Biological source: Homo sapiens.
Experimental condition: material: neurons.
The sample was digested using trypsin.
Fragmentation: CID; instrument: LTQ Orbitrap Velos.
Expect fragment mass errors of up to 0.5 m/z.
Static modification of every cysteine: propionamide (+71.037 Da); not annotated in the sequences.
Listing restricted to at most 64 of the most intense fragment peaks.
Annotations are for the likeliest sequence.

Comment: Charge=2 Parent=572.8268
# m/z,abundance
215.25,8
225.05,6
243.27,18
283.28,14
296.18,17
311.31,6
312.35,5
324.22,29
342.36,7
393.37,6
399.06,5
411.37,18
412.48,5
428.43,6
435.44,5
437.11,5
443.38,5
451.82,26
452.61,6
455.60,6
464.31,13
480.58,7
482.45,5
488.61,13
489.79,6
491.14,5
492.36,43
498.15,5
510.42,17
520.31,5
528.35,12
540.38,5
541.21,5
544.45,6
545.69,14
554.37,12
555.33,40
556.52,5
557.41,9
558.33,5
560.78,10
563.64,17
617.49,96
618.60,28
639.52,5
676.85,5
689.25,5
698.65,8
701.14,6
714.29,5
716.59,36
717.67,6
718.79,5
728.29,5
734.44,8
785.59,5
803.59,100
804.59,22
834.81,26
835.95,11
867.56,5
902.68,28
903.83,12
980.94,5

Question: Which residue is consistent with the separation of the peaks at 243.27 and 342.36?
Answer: The step is 99.09; valine (V) has residue mass 99.07 and matches it.

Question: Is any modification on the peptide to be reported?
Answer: No modification to report.

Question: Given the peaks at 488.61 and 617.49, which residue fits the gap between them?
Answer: The two peaks differ by 128.88; this matches glutamate (E), residue mass 129.04.

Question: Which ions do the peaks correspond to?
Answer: 488.61 y4, 617.49 y5 +E, 716.59 y6 +V, 803.59 y7 +S, 902.68 y8 +V, 451.82 y8^2, 243.27 b2 +EL, 342.36 b3 +V, 528.35 b5 +SV, 785.59 y7-H2O, 324.22 b3-H2O, 411.37 b4-H2O, 510.42 b5-H2O, 639.52 b6-H2O, 867.56 b8-H2O, 215.25 a2, 412.48 b4-H2O 13C, 618.60 y5 13C, 717.67 y6 13C, 804.59 y7 13C, 903.83 y8 13C

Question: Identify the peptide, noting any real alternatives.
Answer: ELVSVEDLLK (prob. 99%)

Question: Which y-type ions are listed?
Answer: y4, y5, y6, y7 and y8.

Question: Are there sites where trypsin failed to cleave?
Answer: None were missed.

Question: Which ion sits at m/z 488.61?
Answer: That peak, m/z 488.61, is y4: the last 4 residues (DLLK), charge 1+.